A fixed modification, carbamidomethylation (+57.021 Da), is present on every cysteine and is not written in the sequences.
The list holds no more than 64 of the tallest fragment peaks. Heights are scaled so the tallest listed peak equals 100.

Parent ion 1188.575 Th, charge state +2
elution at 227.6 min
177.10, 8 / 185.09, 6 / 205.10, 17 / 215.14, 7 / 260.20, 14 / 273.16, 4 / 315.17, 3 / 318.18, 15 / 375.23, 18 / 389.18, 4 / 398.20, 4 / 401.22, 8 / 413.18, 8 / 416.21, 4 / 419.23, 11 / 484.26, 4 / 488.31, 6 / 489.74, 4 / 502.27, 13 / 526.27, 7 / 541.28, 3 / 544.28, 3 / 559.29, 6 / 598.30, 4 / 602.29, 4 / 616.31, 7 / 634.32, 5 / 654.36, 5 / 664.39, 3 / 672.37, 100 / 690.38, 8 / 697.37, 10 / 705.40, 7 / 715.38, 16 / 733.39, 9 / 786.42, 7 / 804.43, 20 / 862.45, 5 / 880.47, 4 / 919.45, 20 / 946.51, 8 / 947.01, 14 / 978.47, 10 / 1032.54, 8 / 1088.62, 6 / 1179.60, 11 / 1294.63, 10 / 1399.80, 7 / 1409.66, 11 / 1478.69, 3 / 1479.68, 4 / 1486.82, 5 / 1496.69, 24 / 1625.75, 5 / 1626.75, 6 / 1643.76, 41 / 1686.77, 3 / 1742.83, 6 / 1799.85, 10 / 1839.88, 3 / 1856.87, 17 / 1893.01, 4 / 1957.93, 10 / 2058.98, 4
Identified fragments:
260.20  y(2) +LK
375.23  y(3) +D
488.31  y(4) +I
690.38  y(5) +W[Oxidation]
804.43  y(6) +N
919.45  y(7) +D
1032.54  y(8) +I
1179.60  y(9) +F
1294.63  y(10) +D
1409.66  y(11) +D
1496.69  y(12) +S
1643.76  y(13) +F
1742.83  y(14) +V
1799.85  y(15) +G
1856.87  y(16) +G
1957.93  y(17) +T
2058.98  y(18) +T
205.10  b(2) +GF
318.18  b(3) +L
419.23  b(4) +T
634.32  b(7) +TGG
733.39  b(8) +V
1686.77  b(16)
672.37  y(5)-H2O
786.42  y(6)-H2O
1478.69  y(12)-H2O
1625.75  y(13)-H2O
1626.75  y(13)-NH3
401.22  b(4)-H2O
502.27  b(5)-H2O
559.29  b(6)-H2O
616.31  b(7)-H2O
715.38  b(8)-H2O
862.45  b(9)-H2O
177.10  a(2)
705.40  a(8)
215.14  internal LT
315.17  internal TGGV
544.28  internal W[Oxidation]IDL
1479.68  y(12)-H2O+i
Possible identities:
1. GFLTTGGVFSDDFIDNW[Oxidation]IDLK [90%]
Modified residues: oxidation on W17 | Formula: C110H158N24O35 | Calculated mass: 2375.1321 Da | Matched intensity: 79% | Bond coverage: 18 of 20 | Precursor neutral mass: 2375.135 Da | Order not fixed by the main ion series: G1-F2, L20-K21

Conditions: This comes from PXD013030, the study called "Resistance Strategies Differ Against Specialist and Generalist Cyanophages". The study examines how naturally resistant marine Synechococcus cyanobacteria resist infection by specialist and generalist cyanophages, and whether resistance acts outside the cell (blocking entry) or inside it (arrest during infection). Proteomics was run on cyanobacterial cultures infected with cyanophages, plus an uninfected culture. Conditions of this sample: organism: Synechococcus; treatment: cyanophage infection. Digestion: trypsin. Spectra from Q Exactive, fragmentation method HCD.